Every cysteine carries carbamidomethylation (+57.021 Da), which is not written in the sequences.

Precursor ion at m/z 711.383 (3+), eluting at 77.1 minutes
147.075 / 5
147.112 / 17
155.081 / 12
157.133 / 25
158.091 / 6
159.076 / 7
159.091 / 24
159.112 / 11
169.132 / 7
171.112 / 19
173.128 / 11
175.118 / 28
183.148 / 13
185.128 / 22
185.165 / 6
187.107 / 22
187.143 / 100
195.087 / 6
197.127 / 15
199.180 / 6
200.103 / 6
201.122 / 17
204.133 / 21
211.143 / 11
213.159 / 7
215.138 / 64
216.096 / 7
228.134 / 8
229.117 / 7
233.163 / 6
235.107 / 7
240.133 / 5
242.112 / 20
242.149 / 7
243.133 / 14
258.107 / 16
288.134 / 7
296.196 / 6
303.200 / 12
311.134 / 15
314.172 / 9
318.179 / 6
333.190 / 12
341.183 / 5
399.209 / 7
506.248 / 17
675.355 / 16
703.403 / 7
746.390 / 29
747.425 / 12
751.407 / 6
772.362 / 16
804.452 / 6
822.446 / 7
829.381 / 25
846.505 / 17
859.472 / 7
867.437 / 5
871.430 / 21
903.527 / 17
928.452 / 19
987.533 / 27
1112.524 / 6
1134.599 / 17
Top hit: QAQEIVQSLFGAIAYIHSR as its M+1 isotope (80%)
Marked peaks:
147.075 / 5 ?
147.112 / 17 ?
155.081 / 12 ?
157.133 / 25 ?
158.091 / 6 y1-NH3
159.076 / 7 ?
159.091 / 24 ?
159.112 / 11 ?
169.132 / 7 ?
171.112 / 19 ?
173.128 / 11 ?
175.118 / 28 y1
183.148 / 13 ?
185.128 / 22 ?
185.165 / 6 ?
187.107 / 22 ?
187.143 / 100 ?
195.087 / 6 ?
197.127 / 15 ?
199.180 / 6 ?
200.103 / 6 b2
201.122 / 17 ?
204.133 / 21 ?
211.143 / 11 ?
213.159 / 7 ?
215.138 / 64 ?
216.096 / 7 ?
228.134 / 8 ?
229.117 / 7 ?
233.163 / 6 ?
235.107 / 7 ?
240.133 / 5 ?
242.112 / 20 ?
242.149 / 7 ?
243.133 / 14 ?
258.107 / 16 ?
288.134 / 7 ?
296.196 / 6 ?
303.200 / 12 ?
311.134 / 15 b3-NH3
314.172 / 9 ?
318.179 / 6 ?
333.190 / 12 ?
341.183 / 5 ?
399.209 / 7 y3
506.248 / 17 ?
675.355 / 16 y5
703.403 / 7 ?
746.390 / 29 y6
747.425 / 12 ?
751.407 / 6 ?
772.362 / 16 ?
804.452 / 6 ?
822.446 / 7 ?
829.381 / 25 ?
846.505 / 17 ?
859.472 / 7 y7
867.437 / 5 ?
871.430 / 21 ?
903.527 / 17 ?
928.452 / 19 ?
987.533 / 27 y9
1112.524 / 6 ?
1134.599 / 17 y10

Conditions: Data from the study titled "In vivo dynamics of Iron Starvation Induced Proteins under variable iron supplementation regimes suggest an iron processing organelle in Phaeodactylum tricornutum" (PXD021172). Origin (species): Phaeodactylum tricornutum. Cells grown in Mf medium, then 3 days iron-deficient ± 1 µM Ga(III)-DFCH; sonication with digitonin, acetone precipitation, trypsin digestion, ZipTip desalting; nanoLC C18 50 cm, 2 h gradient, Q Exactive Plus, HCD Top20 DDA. The sample: material: cells. Proteolysis was carried out with trypsin. These spectra were measured on Q Exactive Plus.